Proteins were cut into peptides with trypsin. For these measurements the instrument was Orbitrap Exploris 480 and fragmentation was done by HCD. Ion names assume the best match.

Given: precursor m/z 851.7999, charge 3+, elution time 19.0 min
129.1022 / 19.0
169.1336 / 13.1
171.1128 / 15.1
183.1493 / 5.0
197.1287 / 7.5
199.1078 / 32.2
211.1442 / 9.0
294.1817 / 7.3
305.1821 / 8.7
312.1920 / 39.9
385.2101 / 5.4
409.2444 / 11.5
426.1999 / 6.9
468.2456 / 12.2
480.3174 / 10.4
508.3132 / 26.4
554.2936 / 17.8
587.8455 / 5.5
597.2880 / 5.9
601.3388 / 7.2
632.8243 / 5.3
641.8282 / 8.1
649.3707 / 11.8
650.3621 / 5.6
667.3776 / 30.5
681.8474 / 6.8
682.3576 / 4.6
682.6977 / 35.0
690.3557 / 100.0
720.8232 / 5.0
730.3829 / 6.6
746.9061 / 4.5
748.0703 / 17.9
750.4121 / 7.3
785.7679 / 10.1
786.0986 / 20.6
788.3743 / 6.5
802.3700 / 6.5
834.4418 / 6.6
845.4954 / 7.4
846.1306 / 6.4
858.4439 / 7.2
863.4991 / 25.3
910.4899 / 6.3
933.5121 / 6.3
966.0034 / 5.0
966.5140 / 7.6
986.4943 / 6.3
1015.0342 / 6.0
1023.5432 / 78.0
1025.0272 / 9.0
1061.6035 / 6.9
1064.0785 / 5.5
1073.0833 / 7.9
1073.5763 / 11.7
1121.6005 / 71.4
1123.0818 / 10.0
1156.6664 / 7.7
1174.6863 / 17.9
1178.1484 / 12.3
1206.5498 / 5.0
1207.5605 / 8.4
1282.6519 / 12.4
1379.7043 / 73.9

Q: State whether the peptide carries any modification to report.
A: No.

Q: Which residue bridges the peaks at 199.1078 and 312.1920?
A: A difference of 113.0842 is observed; it matches leucine or isoleucine (L/I), residue mass 113.0841.

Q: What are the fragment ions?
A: y(6) = 601.3388, y(7) +E = 730.3829, y(8) +Q = 858.4439, y(9) +Q = 986.4943, y(12) +PAQ = 1282.6519, y(12)(2+) = 641.8282, y(13) +P = 1379.7043, y(13)(2+) = 690.3557, y(14)(2+) +I = 746.9061, y(17)(2+) +AQK = 910.4899, y(19)(2+) +PE = 1023.5432, y(20)(2+) +V = 1073.0833, y(21)(2+) +P = 1121.6005, y(21)(3+) = 748.0703, y(22)(2+) +L = 1178.1484, y(22)(3+) = 785.7679, b(2) +TP = 199.1078, b(3) +L = 312.1920, b(4) +P = 409.2444, b(5) +V = 508.3132, b(9) = 933.5121, b(10) +K = 1061.6035, b(11) +I = 1174.6863, b(11)(2+) = 587.8455, y(12)-18(2+) = 632.8243, y(13)-17(2+) = 681.8474, y(18)-18(2+) = 966.0034, y(19)-17(2+) = 1015.0342, y(20)-18(2+) = 1064.0785, b(3)-18 = 294.1817, b(11)-18 = 1156.6664, a(2) = 171.1128, a(5) = 480.3174, prec-17(3+) = 846.1306, internal PV-28 = 169.1336, internal PL-28 = 183.1493, internal PV = 197.1287, internal PL = 211.1442, internal PEAQ = 426.1999, internal PEAQK = 554.2936, internal PEAQKI = 667.3776, y(22)(3+) M+1 = 786.0986, y(20)(2+) M+1 = 1073.5763

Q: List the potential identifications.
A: TPLPVPEAQKIPPAQQQESGGRKP 0.99